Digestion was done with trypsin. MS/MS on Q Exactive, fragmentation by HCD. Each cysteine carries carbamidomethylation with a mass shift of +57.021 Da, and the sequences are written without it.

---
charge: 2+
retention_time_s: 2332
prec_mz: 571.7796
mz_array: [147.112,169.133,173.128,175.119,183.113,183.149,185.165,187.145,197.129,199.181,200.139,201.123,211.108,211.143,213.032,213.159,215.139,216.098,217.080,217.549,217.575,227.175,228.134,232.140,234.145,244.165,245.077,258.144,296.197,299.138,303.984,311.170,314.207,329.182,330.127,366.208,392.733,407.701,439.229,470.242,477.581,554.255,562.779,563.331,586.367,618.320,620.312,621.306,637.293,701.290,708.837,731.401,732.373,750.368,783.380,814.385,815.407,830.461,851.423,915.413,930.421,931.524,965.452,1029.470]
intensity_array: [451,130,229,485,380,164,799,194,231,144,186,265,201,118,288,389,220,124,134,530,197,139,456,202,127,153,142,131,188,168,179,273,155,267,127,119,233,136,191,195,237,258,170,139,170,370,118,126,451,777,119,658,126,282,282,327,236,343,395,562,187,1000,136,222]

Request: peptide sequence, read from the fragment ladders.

With m/z 571.7796 and charge 2+, the precursor has a neutral mass of 1141.545 Da.

The y ions, taken from the C-terminus, build up from water plus a proton (19.018):
y1 175.119: +156.101 = R
y3 439.229: +264.110 = perhaps T + Y (order unknown)
y4 554.255: +115.026 = D
y5 701.290: +147.035 = M(+15.99)
y6 814.385: +113.095 = L/I
y7 915.413: +101.028 = T
y8 1029.470: +114.057 = N
What is left from the last y ion to MH+: 113.08 = L/I

Reading from the N-terminal end, the b series starts at a proton (1.007):
b2 228.134: +227.127 = perhaps A + R, or L/I + N, or Q + V (order unknown)
b3 329.182: +101.048 = T

Together the steps give LNTLM[+15.9949]D{264.110}R, with each open stretch written as its mass. Read L as L or I.

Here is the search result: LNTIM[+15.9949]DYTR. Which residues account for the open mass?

- YT: calculated 264.111, observed 264.110
Total: 1141.544 Da calculated, 1141.545 Da from the precursor.

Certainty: 0.99
Assigned peaks: y(1) 175.119, y(3) 439.229, y(4) 554.255, y(5) 701.290, y(6) 814.385, y(7) 915.413, y(8) 1029.470, b(2) 228.134, b(3) 329.182, y(5)-CH4SO 637.293, y(7)-CH4SO 851.423, b(2)-NH3 211.108, b(3)-H2O 311.170, a(2) 200.139, precursor-H2O++ 562.779
Further peaks fit a co-eluting peptide: VLTVINQTQK [z=2] - y(1) 147.112, b(2) 213.159, b(3) 314.207, y(5) 618.320, y(6) 731.401, y(8) 931.524